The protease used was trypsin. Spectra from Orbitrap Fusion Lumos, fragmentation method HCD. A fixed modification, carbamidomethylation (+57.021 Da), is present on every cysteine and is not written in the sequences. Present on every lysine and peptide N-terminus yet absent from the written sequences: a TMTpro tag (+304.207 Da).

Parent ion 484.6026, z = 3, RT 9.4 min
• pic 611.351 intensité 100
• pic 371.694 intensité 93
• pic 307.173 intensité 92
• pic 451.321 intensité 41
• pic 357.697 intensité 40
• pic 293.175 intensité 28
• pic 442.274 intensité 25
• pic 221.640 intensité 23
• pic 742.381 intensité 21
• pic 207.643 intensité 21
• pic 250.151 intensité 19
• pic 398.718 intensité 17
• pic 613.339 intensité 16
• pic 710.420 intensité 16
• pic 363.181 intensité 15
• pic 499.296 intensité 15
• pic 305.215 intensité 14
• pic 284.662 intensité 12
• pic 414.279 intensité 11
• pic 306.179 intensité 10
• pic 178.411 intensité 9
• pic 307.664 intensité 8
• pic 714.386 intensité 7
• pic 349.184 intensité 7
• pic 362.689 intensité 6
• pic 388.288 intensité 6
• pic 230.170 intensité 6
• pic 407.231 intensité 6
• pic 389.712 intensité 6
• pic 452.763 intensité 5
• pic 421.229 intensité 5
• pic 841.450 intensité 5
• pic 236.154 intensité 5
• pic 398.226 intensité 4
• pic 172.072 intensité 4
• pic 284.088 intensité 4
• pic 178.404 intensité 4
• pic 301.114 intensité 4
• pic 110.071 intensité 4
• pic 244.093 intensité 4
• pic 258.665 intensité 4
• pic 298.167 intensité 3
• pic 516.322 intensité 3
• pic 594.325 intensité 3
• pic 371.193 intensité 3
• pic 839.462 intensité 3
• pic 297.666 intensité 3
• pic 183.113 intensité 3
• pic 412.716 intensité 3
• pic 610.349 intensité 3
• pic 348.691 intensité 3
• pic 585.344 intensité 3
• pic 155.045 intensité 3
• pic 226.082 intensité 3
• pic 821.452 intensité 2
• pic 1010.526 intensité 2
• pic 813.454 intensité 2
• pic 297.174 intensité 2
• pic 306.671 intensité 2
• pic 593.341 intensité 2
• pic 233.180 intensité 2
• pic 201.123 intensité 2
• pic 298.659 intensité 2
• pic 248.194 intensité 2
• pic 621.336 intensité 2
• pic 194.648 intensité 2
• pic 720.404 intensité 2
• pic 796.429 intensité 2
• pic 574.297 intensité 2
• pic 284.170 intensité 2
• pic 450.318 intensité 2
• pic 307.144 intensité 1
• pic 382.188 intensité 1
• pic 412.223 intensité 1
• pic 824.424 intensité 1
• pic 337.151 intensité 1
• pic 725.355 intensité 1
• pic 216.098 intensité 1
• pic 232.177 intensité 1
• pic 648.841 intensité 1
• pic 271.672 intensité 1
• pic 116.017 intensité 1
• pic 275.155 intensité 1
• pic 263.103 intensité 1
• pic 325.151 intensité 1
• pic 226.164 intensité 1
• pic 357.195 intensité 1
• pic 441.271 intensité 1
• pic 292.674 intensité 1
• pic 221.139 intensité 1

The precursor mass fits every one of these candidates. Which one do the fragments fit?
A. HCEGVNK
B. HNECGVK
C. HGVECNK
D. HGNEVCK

Result: D, HGNEVCK. b and y ions matched in the spectrum: 5 for A, 5 for B, 7 for C and 17 for D.

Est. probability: 99%
Explained peaks:
mz,ion
110.071,imm. H
172.072,internal GN
216.098,internal NE-CO
221.640,b1++
226.082,internal NE-H2O
226.164,y1++
244.093,internal NE
250.151,b2++
297.666,y2-NH3++
298.167,b3-H2O++
298.659,b3-NH3++
301.114,internal GNE
305.215,cleaved tag
306.179,y2++
307.173,b3++
362.689,b4-H2O++
363.181,b4-NH3++
371.694,b4++
412.223,b5-H2O++
412.716,b5-NH3++
414.279,a1
421.229,b5++
442.274,b1
451.321,y1
499.296,b2
585.344,a3
593.341,y2-H2O
594.325,y2-NH3
611.351,y2
613.339,b3
710.420,y3
714.386,a4
725.355,b4-NH3
742.381,b4
813.454,a5
821.452,y4-H2O
824.424,b5-NH3
839.462,y4
841.450,b5
1010.526,y6